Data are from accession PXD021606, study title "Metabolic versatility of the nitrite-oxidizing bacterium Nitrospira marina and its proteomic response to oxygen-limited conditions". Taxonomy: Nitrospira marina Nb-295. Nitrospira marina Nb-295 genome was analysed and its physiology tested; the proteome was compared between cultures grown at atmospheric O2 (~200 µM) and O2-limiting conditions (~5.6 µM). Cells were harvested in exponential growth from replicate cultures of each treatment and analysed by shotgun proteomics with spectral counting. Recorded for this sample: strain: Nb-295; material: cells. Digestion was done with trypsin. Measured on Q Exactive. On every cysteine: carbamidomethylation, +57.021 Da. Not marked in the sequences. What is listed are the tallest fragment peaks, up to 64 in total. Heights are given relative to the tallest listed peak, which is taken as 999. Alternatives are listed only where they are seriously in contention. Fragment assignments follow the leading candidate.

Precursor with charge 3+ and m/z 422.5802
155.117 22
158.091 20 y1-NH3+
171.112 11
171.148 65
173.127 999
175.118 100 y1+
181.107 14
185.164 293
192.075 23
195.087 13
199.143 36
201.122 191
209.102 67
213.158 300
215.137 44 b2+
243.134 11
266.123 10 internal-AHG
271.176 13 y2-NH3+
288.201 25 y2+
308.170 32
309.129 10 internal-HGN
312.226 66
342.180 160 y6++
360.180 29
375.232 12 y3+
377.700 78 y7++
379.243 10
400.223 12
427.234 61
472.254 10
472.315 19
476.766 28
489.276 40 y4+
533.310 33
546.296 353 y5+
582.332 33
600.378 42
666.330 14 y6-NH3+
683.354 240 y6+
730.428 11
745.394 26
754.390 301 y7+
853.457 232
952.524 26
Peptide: TILIAAHGNSLR [very strong]
Modified residues: none
Calculated monoisotopic mass: 1264.7252 Da
Precursor error: -5.0 ppm
Share of listed intensity explained: 34%
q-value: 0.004
Neutral mass: 1264.719 Da
Cleavage: one end was not made by the enzyme